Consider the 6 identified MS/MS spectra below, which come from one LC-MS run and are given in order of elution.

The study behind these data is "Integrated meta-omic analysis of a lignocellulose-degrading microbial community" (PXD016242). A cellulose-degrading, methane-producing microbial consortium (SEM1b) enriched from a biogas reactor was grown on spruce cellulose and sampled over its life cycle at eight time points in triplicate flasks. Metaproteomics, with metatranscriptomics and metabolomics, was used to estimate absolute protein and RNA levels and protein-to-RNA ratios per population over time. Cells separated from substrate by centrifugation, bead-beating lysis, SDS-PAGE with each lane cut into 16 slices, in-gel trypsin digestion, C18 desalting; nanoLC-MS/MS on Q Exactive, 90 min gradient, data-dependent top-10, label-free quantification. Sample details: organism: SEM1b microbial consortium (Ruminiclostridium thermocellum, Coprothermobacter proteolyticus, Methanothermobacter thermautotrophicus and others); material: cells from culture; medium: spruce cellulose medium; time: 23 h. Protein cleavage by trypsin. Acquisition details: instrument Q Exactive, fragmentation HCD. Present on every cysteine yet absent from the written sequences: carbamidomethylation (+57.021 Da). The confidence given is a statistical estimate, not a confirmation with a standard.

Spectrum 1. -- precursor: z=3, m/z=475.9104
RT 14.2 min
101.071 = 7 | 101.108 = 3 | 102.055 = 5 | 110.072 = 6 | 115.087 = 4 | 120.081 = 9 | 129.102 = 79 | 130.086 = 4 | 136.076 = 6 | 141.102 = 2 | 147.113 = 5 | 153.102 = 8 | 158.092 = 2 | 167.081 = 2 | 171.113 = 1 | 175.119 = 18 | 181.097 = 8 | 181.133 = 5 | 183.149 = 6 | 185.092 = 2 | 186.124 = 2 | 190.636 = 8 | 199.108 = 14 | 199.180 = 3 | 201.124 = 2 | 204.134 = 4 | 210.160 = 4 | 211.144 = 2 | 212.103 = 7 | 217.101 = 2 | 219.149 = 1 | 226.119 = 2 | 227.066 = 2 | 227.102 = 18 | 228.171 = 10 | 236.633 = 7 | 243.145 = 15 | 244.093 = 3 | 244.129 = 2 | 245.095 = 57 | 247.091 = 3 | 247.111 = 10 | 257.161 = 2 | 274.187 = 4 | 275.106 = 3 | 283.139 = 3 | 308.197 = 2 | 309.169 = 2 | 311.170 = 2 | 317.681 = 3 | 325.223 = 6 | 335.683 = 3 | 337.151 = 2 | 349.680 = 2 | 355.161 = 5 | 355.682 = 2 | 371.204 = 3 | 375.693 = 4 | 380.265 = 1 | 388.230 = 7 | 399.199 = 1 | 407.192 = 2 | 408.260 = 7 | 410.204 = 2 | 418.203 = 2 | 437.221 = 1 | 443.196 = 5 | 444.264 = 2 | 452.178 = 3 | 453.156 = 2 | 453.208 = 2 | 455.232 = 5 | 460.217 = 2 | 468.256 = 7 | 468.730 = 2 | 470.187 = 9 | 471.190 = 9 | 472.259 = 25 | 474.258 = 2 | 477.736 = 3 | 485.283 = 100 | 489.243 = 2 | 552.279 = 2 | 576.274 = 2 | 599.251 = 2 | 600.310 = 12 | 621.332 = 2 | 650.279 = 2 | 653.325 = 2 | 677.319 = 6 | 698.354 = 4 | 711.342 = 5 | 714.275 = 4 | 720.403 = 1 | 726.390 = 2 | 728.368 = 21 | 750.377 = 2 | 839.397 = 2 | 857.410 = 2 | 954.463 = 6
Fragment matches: [(175.119, "y1"), (274.187, "y2"), (388.230, "y3"), (485.283, "y4"), (243.145, "y4^2+"), (600.310, "y5"), (728.368, "y6"), (857.410, "y7"), (954.463, "y8"), (477.736, "y8^2+"), (228.171, "b2"), (325.223, "b3"), (472.259, "b4"), (236.633, "b4^2+"), (698.354, "b6"), (349.680, "b6^2+"), (158.092, "y1-NH3"), (257.161, "y2-NH3"), (371.204, "y3-NH3"), (468.256, "y4-NH3"), (711.342, "y6-NH3"), (355.682, "y6-H2O^2+"), (839.397, "y7-H2O"), (468.730, "y8-H2O^2+"), (210.160, "b2-H2O"), (211.144, "b2-NH3"), (308.197, "b3-NH3"), (408.260, "b4-CH4SO"), (455.232, "b4-NH3"), (552.279, "b5-NH3"), (101.108, "a1"), (444.264, "a4"), (199.108, "int. PE-CO"), (212.103, "int. PN"), (217.101, "int. PM(+15.99)-CO"), (227.102, "int. PE"), (244.093, "int. QD"), (245.095, "int. PM(+15.99)"), (311.170, "int. PNV"), (337.151, "int. PEQ-H2O"), (355.161, "int. PEQ"), (470.187, "int. PEQD"), (471.190, "int. PM(+15.99)PE"), (599.251, "int. PM(+15.99)PEQ"), (714.275, "int. PM(+15.99)PEQD"), (101.071, "Q immonium"), (102.055, "E immonium")]
Interpretation: KVPM(+15.99)PEQDPNVR
Confidence: 99%
PTMs: oxidation on M4
Molecular formula: C60H100N18O20S
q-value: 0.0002
Protein's organism: Acetivibrio thermocellus

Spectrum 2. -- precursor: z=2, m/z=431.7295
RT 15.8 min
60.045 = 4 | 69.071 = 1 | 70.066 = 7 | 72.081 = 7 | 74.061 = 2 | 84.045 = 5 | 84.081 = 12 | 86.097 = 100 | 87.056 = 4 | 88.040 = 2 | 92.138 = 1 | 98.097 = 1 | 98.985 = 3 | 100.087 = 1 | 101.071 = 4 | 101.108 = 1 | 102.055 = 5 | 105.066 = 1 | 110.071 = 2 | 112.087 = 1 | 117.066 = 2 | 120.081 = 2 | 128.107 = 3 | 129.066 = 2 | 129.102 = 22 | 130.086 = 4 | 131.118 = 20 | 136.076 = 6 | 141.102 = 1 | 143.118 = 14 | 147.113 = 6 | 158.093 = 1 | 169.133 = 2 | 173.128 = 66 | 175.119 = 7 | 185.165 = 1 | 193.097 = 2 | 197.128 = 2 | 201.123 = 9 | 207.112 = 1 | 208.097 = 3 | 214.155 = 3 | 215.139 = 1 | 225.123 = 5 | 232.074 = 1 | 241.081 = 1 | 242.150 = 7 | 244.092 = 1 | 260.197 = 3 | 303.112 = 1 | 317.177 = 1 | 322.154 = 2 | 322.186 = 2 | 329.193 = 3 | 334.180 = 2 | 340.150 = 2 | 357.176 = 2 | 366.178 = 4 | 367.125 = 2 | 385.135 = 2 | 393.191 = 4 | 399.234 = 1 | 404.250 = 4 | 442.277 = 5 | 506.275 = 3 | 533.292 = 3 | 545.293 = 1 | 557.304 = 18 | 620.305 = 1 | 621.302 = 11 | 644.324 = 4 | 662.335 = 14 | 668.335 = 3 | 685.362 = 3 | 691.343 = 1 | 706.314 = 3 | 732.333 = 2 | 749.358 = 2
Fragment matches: [(175.119, "y1"), (322.154, "y2"), (393.191, "y3"), (506.275, "y4"), (621.302, "y5"), (749.358, "y6"), (242.150, "b2"), (357.176, "b3"), (158.093, "y1-NH3"), (329.193, "y3-CH4SO"), (442.277, "y4-CH4SO"), (557.304, "y5-CH4SO"), (685.362, "y6-CH4SO"), (732.333, "y6-NH3"), (366.178, "y6-H2O^2+"), (225.123, "b2-NH3"), (340.150, "b3-NH3"), (214.155, "a2"), (84.045, "Q-NH3 immonium"), (86.097, "L/I immonium"), (88.040, "D immonium"), (101.071, "Q immonium"), (112.087, "R-NH3 immonium")]
Interpretation: LQDLAM(+15.99)R
Confidence: 99%
PTMs: oxidation on M6
Molecular formula: C35H63N11O12S
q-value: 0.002
Protein's organism: Acetivibrio thermocellus

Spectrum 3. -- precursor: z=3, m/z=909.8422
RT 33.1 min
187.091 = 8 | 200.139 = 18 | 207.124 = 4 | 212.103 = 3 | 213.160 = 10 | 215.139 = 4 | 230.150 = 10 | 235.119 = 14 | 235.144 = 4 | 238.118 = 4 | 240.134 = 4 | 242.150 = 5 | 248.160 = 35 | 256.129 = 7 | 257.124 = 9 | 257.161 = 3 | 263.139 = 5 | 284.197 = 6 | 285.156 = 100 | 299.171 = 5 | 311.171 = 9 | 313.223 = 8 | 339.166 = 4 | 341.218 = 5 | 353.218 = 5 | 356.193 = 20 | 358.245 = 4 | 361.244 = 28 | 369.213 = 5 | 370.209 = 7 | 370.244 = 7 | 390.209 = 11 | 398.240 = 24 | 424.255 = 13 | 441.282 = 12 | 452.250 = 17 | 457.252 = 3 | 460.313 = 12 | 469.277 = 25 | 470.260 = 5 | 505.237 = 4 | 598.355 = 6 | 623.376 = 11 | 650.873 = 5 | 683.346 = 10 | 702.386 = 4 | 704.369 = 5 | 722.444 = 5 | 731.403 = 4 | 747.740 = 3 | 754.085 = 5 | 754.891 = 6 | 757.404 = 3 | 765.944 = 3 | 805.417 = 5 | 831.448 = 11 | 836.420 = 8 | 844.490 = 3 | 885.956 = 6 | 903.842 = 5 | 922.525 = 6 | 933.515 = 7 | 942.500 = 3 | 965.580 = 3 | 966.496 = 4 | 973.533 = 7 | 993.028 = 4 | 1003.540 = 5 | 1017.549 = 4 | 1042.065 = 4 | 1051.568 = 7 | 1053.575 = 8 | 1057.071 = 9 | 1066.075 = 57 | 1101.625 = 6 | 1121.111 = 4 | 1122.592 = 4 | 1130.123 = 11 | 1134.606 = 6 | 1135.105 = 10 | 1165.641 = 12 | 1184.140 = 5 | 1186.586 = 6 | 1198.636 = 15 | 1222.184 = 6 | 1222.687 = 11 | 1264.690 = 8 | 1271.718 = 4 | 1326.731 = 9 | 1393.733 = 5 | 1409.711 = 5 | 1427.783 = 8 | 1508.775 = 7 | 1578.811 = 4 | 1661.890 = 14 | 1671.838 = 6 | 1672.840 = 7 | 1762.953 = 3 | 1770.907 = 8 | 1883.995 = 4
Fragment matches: [(248.160, "y2"), (361.244, "y3"), (460.313, "y4"), (623.376, "y5"), (722.444, "y6"), (922.525, "y8"), (1051.568, "y9"), (1198.636, "y10"), (1326.731, "y11"), (1427.783, "y12"), (1661.890, "y14"), (831.448, "y14^2+"), (1762.953, "y15"), (1017.549, "y18^2+"), (1066.075, "y19^2+"), (1130.123, "y20^2+"), (1165.641, "y21^2+"), (1222.184, "y22^2+"), (1271.718, "y23^2+"), (285.156, "b3"), (398.240, "b4"), (469.277, "b5"), (965.580, "b10"), (650.873, "b13^2+"), (1003.540, "b19^2+"), (1134.606, "b21^2+"), (1184.140, "b22^2+"), (230.150, "y2-H2O"), (1057.071, "y19-H2O^2+"), (1121.111, "y20-H2O^2+"), (452.250, "b5-NH3"), (257.161, "a3"), (370.244, "a4"), (441.282, "a5"), (903.842, "prec-H2O^3+"), (200.139, "int. AK"), (207.124, "int. PH-CO"), (213.160, "int. VL"), (215.139, "int. TI"), (235.119, "int. PH"), (235.144, "int. VY-CO"), (238.118, "int. PGT-H2O"), (256.129, "int. PGT"), (263.139, "int. VY"), (284.197, "int. VLA"), (313.223, "int. LAK"), (341.218, "int. QVL"), (369.213, "int. PGTI"), (470.260, "int. PGTIT"), (1135.105, "b21^2+ M+1"), (1222.687, "y22^2+ M+1")]
Interpretation: GQVLAKPGTITPHTKFEAEVYVLTK
Confidence: 99%
PTMs: none
Molecular formula: C126H203N31O36
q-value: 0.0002
Protein's organism: Tepidimicrobium xylanilyticum

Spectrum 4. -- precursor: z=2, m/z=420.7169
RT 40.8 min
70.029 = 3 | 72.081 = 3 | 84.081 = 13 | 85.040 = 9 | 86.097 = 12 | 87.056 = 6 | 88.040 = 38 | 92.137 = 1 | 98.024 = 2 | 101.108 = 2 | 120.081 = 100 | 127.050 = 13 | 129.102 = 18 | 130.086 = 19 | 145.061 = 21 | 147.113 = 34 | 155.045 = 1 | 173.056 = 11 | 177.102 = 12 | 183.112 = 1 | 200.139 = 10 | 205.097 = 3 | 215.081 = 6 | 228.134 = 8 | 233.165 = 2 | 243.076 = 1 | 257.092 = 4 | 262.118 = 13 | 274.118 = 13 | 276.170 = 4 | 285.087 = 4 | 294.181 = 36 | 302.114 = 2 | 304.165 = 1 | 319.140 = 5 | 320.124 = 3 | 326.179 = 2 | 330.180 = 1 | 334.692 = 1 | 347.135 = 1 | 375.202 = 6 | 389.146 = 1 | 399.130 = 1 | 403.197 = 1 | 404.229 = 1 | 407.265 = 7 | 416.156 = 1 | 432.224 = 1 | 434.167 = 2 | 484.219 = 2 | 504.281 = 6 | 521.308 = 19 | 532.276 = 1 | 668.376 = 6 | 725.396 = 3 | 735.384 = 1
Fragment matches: [(147.113, "y1"), (294.181, "y2"), (407.265, "y3"), (521.308, "y4"), (668.376, "y5"), (334.692, "y5^2+"), (725.396, "y6"), (173.056, "b2"), (320.124, "b3"), (434.167, "b4"), (129.102, "y1-H2O"), (130.086, "y1-NH3"), (276.170, "y2-H2O"), (504.281, "y4-NH3"), (326.179, "y5-NH3^2+"), (155.045, "b2-H2O"), (302.114, "b3-H2O"), (416.156, "b4-H2O"), (88.040, "a1"), (145.061, "a2"), (177.102, "int. GF-CO"), (200.139, "int. NI-CO"), (205.097, "int. GF"), (228.134, "int. NI"), (262.118, "int. FN"), (319.140, "int. GFN"), (375.202, "int. FNI"), (432.224, "int. GFNI"), (84.081, "K-NH3 immonium"), (86.097, "L/I immonium"), (87.056, "N immonium"), (101.108, "K immonium"), (120.081, "F immonium")]
Interpretation: DGFNIFK
Confidence: 99%
PTMs: none
Molecular formula: C40H57N9O11
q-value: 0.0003
Protein's organism: Acetivibrio thermocellus

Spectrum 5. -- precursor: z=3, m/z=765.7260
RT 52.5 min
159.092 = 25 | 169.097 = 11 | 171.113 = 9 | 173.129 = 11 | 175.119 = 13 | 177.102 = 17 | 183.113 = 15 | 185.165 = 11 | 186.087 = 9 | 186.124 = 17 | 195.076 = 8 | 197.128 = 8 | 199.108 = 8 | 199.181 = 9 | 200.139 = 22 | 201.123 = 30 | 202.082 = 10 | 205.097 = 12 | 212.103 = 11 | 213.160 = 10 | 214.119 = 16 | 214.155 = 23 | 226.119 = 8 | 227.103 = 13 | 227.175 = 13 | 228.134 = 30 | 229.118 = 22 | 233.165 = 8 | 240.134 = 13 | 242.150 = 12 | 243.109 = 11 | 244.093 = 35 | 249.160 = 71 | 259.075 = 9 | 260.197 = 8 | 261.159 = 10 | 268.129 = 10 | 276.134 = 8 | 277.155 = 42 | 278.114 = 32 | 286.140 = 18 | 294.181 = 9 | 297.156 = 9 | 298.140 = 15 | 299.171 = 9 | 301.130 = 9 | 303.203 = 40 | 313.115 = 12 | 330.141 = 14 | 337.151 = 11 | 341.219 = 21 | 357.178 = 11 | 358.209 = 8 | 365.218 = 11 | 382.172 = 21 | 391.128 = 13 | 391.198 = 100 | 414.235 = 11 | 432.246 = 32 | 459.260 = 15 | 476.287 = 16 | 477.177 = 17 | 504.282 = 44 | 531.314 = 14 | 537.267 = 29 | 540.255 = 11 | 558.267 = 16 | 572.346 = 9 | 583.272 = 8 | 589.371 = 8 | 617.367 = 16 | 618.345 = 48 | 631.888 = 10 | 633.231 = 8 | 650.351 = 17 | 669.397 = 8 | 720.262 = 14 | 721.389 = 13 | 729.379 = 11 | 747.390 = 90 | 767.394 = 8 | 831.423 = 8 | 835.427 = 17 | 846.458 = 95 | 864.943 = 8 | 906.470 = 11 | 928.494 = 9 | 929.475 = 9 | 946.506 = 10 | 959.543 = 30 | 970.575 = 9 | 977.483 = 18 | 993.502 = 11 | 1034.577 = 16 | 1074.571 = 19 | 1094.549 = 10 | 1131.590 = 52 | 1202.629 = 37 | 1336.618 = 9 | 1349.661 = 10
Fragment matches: [(303.203, "y3"), (432.246, "y4"), (531.314, "y5"), (618.345, "y6"), (747.390, "y7"), (846.458, "y8"), (959.543, "y9"), (1074.571, "y10"), (1131.590, "y11"), (1202.629, "y12"), (1349.661, "y13"), (277.155, "b2"), (391.198, "b3"), (504.282, "b4"), (617.367, "b5"), (946.506, "b8"), (1336.618, "b12"), (414.235, "y4-H2O"), (729.379, "y7-H2O"), (928.494, "b8-H2O"), (929.475, "b8-NH3"), (249.160, "a2"), (476.287, "a4"), (589.371, "a5"), (173.129, "int. LS-CO"), (183.113, "int. LS-H2O"), (185.165, "int. IV-CO"), (199.181, "int. LL-CO"), (200.139, "int. NL-CO"), (201.123, "int. LS"), (202.082, "int. SN"), (213.160, "int. IV"), (227.175, "int. LL"), (228.134, "int. NL"), (229.118, "int. DI"), (243.109, "int. NQ"), (244.093, "int. AGD"), (278.114, "int. YN"), (286.140, "int. GDI"), (330.141, "int. SNQ"), (341.219, "int. NLL"), (357.178, "int. AGDI"), (391.128, "int. M(+15.99)AGD"), (477.177, "int. SNQM(+15.99)")]
Interpretation: IYNLLSNQM(+15.99)AGDIVESVEGVK
Confidence: 99%
PTMs: oxidation on M9
Molecular formula: C99H163N25O35S
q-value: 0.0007
Protein's organism: Methanothermobacter thermautotrophicus

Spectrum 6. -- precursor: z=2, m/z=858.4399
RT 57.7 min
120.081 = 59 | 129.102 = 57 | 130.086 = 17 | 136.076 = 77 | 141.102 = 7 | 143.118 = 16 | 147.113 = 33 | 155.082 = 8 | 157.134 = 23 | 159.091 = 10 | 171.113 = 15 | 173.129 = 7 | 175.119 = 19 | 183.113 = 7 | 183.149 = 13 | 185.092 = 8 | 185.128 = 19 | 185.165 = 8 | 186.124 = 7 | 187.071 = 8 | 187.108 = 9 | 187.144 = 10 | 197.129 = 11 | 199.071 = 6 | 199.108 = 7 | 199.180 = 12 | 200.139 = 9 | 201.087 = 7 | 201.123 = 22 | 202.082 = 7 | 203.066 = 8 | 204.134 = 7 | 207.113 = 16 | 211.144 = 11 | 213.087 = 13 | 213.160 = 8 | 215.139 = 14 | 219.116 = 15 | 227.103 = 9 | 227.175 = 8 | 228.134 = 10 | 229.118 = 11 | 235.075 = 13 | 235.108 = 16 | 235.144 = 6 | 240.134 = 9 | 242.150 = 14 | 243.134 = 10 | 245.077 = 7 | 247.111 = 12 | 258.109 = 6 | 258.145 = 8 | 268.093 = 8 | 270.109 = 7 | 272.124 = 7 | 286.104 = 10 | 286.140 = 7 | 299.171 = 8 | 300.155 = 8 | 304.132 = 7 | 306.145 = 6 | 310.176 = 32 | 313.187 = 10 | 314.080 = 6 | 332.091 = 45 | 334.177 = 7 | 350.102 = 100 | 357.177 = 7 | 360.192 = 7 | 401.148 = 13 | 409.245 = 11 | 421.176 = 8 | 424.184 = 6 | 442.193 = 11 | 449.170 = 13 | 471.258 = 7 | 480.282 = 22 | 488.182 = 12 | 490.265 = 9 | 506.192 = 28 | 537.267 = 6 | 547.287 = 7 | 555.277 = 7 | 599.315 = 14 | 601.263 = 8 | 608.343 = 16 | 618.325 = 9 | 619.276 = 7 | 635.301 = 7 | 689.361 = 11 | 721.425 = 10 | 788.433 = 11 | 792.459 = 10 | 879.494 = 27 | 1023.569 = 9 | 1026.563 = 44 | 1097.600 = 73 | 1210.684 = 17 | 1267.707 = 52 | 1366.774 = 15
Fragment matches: [(147.113, "y1"), (310.176, "y2"), (409.245, "y3"), (480.282, "y4"), (608.343, "y5"), (721.425, "y6"), (792.459, "y7"), (879.494, "y8"), (1026.563, "y9"), (1097.600, "y10"), (1210.684, "y11"), (1267.707, "y12"), (1366.774, "y13"), (203.066, "b2"), (350.102, "b3"), (449.170, "b4"), (506.192, "b5"), (619.276, "b6"), (129.102, "y1-H2O"), (130.086, "y1-NH3"), (286.104, "b3-CH4SO"), (332.091, "b3-H2O"), (442.193, "b5-CH4SO"), (488.182, "b5-H2O"), (555.277, "b6-CH4SO"), (601.263, "b6-H2O"), (421.176, "a4"), (143.118, "int. GI-CO"), (157.134, "int. IA-CO"), (171.113, "int. GI"), (185.128, "int. IA"), (207.113, "int. FS-CO"), (219.116, "int. M(+15.99)V-CO"), (235.075, "int. SM(+15.99)"), (235.108, "int. FS"), (242.150, "int. LQ"), (247.111, "int. M(+15.99)V"), (299.171, "int. QAV"), (304.132, "int. M(+15.99)VG"), (306.145, "int. AFS"), (313.187, "int. ALQ"), (334.177, "int. AVY"), (120.081, "F immonium"), (136.076, "Y immonium")]
Interpretation: DSM(+15.99)VGIAFSALQAVYK
Confidence: 99%
PTMs: oxidation on M3
Molecular formula: C77H122N18O24S
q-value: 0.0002
Protein's organism: Acetivibrio thermocellus